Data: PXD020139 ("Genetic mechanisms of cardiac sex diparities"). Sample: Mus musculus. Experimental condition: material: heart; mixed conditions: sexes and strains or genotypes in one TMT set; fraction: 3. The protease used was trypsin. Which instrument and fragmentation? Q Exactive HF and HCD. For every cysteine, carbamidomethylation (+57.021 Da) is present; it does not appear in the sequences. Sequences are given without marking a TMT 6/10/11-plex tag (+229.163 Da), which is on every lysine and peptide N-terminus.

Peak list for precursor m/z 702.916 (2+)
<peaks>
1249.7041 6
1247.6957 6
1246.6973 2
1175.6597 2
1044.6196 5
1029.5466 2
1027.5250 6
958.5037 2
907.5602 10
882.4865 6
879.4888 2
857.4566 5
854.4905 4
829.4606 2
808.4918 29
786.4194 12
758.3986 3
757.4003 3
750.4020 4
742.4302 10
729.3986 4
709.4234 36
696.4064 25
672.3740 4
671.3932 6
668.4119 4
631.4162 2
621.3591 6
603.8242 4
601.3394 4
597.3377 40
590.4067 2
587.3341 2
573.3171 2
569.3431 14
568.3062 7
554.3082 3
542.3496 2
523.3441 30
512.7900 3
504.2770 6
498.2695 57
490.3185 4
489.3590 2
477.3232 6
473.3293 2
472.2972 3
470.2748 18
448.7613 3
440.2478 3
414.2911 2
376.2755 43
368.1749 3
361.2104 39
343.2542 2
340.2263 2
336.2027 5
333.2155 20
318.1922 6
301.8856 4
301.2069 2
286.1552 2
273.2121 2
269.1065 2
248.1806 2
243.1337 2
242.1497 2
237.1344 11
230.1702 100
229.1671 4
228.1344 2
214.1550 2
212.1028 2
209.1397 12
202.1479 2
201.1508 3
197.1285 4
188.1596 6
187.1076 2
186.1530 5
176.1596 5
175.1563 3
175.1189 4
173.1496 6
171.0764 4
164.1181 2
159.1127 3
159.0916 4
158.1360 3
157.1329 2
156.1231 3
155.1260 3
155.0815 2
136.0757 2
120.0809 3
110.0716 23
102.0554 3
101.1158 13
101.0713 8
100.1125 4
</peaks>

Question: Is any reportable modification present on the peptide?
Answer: No modifications to list.

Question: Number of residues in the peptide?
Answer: 7 residues long.

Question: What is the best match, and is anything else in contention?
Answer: MHVVWFK
Posterior probability: 99%

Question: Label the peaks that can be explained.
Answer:
imm. H: 110.0716
imm. F: 120.0809
imm. W: 159.0916
HV-CO internal: 209.1397
whole tag: 230.1702
HV internal: 237.1344
VW internal: 286.1552
a1: 333.2155
HVV internal: 336.2027
b1: 361.2104
y1: 376.2755
a2: 470.2748
b2: 498.2695
y2: 523.3441
a3: 569.3431
b3: 597.3377
a4: 668.4119
b4: 696.4064
y3: 709.4234
y4: 808.4918
a5: 854.4905
b5: 882.4865
y5: 907.5602
b6: 1029.5466
y6: 1044.6196

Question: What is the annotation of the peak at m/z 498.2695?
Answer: That peak, m/z 498.2695, is b2: the first 2 residues (MH), charge 1+.

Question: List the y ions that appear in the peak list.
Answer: y1, y2, y3, y4, y5 and y6.